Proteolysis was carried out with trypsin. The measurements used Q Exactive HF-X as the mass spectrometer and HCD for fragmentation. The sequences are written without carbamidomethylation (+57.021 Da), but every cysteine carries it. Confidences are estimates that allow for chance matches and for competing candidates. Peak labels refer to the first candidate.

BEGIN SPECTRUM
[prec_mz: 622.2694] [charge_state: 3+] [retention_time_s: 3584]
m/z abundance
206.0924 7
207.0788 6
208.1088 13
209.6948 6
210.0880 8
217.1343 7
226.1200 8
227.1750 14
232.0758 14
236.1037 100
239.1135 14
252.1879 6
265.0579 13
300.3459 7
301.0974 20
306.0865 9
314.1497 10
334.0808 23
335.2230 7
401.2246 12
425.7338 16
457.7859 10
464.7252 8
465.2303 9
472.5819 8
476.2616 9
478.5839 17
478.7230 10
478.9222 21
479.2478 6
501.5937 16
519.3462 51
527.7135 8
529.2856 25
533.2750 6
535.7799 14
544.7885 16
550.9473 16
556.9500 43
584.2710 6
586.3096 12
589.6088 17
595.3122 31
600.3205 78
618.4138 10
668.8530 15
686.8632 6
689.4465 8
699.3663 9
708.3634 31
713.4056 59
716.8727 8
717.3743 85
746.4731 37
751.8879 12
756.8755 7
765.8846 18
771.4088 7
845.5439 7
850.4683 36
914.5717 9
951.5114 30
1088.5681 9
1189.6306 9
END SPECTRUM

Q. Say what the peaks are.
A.
- y3 +GYR[Label:13C(6)], 401.2246
- y4 +Q, 529.2856
- y5 +A, 600.3205
- y6 +L, 713.4056
- y7 +H, 850.4683
- y7^2+, 425.7338
- y8 +T, 951.5114
- y8^2+, 476.2616
- y9 +H, 1088.5681
- y9^2+, 544.7885
- y10 +T, 1189.6306
- y10^2+, 595.3122
- y11^2+ +F, 668.8530
- y12^2+ +P, 717.3743
- y12^3+, 478.5839
- b2 +S[Phospho]P, 265.0579
- y9-H2O^2+, 535.7799
- y10-H2O^2+, 586.3096
- y12-H2O^2+, 708.3634
- y13-H3PO4^2+, 751.8879
- b3-H3PO4, 334.0808
- b9-H3PO4^2+, 527.7135
- prec-H3PO4^3+, 589.6088
- internal-TH, 239.1135
- y12^3+ 13C, 478.9222

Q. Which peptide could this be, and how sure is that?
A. S[Phospho]PS[Phospho]PFTHTHLAQGYR[Label:13C(6)]
Confidence: confident, 99%